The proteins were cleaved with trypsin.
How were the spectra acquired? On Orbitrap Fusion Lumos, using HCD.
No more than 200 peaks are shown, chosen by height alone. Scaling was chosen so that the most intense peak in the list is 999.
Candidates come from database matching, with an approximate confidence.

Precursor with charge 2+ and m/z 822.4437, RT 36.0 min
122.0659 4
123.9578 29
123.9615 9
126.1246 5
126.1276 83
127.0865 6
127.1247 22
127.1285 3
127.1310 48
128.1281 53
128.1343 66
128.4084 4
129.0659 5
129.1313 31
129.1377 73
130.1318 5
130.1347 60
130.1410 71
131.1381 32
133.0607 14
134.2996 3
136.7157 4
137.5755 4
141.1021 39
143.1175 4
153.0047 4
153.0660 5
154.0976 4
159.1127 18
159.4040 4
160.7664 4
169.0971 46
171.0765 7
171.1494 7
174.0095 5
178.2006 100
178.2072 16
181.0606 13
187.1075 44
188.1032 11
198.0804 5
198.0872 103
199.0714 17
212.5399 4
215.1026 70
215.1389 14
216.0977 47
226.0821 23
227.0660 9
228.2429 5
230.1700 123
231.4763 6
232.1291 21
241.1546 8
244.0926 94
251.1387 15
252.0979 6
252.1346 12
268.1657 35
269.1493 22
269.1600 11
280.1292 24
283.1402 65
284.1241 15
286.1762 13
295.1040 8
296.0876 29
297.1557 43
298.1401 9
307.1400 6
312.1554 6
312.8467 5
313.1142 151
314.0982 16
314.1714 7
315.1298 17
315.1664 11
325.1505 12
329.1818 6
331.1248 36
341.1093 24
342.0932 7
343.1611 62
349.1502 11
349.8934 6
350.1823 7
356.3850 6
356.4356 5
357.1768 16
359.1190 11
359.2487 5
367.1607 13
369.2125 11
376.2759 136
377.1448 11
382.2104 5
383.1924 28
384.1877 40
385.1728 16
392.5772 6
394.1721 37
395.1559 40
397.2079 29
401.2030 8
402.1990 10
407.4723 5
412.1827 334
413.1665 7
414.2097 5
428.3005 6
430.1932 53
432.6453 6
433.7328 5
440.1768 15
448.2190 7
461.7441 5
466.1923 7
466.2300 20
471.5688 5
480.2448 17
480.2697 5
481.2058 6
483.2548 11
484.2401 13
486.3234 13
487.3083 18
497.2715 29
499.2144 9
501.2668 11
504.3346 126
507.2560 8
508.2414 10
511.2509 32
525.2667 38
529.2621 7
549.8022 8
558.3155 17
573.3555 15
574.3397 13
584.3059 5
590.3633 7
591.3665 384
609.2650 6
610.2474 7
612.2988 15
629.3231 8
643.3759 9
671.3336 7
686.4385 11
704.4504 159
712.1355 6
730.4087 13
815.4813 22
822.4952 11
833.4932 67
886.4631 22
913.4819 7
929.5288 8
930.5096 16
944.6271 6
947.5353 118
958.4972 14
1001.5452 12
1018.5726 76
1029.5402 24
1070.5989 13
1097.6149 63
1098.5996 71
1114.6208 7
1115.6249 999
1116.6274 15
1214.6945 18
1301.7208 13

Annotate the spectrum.
m/z 376.2759: y1 +K(tmt)
m/z 504.3346: y2 +Q
m/z 591.3665: y3 +S
m/z 704.4504: y4 +I
m/z 833.4932: y5 +E
m/z 947.5353: y6 +N
m/z 1018.5726: y7 +A
m/z 1115.6249: y8 +P
m/z 558.3155: y8^2
m/z 1214.6945: y9 +V
m/z 1301.7208: y10 +S
m/z 215.1026: b2 +VD
m/z 343.1611: b3 +Q
m/z 430.1932: b4 +S
m/z 529.2621: b5 +V
m/z 359.2487: y1-NH3
m/z 486.3234: y2-H2O
m/z 487.3083: y2-NH3
m/z 573.3555: y3-H2O
m/z 574.3397: y3-NH3
m/z 686.4385: y4-H2O
m/z 815.4813: y5-H2O
m/z 929.5288: y6-H2O
m/z 930.5096: y6-NH3
m/z 1001.5452: y7-NH3
m/z 1097.6149: y8-H2O
m/z 1098.5996: y8-NH3
m/z 549.8022: y8-NH3^2
m/z 325.1505: b3-H2O
m/z 412.1827: b4-H2O
m/z 413.1665: b4-NH3
m/z 511.2509: b5-H2O
m/z 187.1075: a2
m/z 315.1664: a3
m/z 402.1990: a4
m/z 501.2668: a5
m/z 141.1021: internal PA-CO
m/z 169.0971: internal PA
m/z 188.1032: internal QS-CO
m/z 198.0872: internal QS-H2O
m/z 216.0977: internal QS
m/z 244.0926: internal DQ
m/z 268.1657: internal VPA
m/z 283.1402: internal PAN
m/z 313.1142: internal DQS-H2O
m/z 315.1298: internal ANE
m/z 329.1818: internal ISQ
m/z 331.1248: internal DQS
m/z 357.1768: internal NEI
m/z 382.2104: internal VPAN
m/z 525.2667: internal PANEI
m/z 612.2988: internal PANEIS
m/z 230.1700: intact tag
m/z 126.1246: reporter ion
m/z 126.1276: reporter ion
m/z 127.1247: reporter ion
m/z 127.1285: reporter ion
m/z 127.1310: reporter ion
m/z 128.1281: reporter ion
m/z 128.1343: reporter ion
m/z 129.1313: reporter ion
m/z 129.1377: reporter ion
m/z 130.1318: reporter ion
m/z 130.1347: reporter ion
m/z 130.1410: reporter ion
m/z 131.1381: reporter ion
m/z 1116.6274: y8 iso1

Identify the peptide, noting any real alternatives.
{"VDQSVPANEISQK(tmt)": 0.99}